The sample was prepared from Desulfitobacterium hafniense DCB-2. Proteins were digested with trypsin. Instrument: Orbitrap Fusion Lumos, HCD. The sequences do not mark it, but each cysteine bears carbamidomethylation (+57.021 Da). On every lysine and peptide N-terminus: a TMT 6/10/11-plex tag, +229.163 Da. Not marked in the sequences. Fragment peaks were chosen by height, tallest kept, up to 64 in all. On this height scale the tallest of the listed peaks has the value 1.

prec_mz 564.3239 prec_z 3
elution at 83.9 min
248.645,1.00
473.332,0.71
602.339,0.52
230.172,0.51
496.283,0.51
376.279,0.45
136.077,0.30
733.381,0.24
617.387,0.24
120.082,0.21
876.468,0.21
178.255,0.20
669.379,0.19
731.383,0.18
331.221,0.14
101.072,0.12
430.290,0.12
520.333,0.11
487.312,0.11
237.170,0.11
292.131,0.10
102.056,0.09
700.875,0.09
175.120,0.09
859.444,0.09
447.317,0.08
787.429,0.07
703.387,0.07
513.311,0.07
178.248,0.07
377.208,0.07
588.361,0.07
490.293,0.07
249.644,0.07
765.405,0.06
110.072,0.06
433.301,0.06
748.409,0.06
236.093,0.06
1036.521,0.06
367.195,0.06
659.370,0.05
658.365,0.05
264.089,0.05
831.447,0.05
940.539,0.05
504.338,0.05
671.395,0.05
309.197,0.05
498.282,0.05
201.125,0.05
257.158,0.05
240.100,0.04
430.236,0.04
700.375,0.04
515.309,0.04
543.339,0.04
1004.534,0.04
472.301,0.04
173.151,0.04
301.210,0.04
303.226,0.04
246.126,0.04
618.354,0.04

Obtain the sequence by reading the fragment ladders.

For the precursor at m/z 564.3239 in charge state 3+, the neutral mass is 1689.950 Da.

y ions: C-terminus first, starting mass water plus a proton (19.018):
y1 376.279: +357.261 = K(+229.16)
y2 473.332: +97.053 = P
y3 588.361: +115.029 = D
MH+ exceeds the last y ion by 1102.60, corresponding to a gap that this step does not resolve

The b-ion series, read from the N-terminus, with a start of 1.007 (one proton):
b1 377.208: +376.201 = M(+15.99) with the terminal +229.16
b2 490.293: +113.085 = L/I
b3 618.354: +128.061 = Q
b4 733.381: +115.027 = D
b 1004.534: +271.153 = a gap that this step does not resolve

Between the cleavages of b 1004.534 and y 588.361, by the precursor mass: 99.07 = V

Reading, N- to C-terminus: M[+15.9949]LQD<gap 271.153>VDPK (unresolved stretches are given as masses). I and L are not distinguished.

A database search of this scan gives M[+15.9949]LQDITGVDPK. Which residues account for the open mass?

- ITG: calculated 271.153, observed 271.153
Calculated mass 1689.938 Da; observed 1689.950 Da.

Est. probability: 99%
Peak annotations:
101.07: immonium Q
230.17: tag ion
237.17: y2++
376.28: y1
377.21: b1
473.33: y2
490.29: b2
588.36: y3
618.35: b3
669.38: b4-CH4SO
733.38: b4
940.54: b7-CH4SO
1004.53: b7